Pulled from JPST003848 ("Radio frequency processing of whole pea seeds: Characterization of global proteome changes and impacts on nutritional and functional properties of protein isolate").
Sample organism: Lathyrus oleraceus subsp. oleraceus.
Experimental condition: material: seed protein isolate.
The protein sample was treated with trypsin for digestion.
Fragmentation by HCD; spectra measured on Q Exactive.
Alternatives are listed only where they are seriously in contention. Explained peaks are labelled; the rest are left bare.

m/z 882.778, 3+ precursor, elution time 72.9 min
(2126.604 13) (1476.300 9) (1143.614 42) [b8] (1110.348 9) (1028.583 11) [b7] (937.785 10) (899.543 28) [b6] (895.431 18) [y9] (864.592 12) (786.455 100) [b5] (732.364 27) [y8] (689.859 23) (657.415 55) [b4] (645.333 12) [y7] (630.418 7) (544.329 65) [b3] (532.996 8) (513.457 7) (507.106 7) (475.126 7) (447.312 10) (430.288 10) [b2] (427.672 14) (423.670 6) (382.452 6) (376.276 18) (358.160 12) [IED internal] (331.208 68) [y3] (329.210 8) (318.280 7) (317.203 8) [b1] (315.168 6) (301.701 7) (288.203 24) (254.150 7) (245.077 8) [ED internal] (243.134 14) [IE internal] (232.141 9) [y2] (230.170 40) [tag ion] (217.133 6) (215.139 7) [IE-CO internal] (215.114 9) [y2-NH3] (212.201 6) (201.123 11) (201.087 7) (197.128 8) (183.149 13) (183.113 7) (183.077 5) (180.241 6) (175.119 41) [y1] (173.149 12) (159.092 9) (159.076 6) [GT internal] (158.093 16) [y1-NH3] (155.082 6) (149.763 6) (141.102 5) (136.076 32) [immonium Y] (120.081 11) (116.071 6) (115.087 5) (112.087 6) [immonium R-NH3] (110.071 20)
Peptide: (+229.16)-SLNIEIEDLGTSSYYSAGADVGR (confidence 99%)
Modifications: a TMT 6/10/11-plex tag on the N-terminus
Chemical formula: C111[13C]4H181N28[15N]O42
Explained intensity: 63%
From protein: Cupin type-2 domain-containing protein (KIW84_030381, A0A9D4XPH6)
Residues: 31-53
Precursor neutral mass: 2645.312 Da
Order not fixed by the main ion series: L9-Y14, A17-D20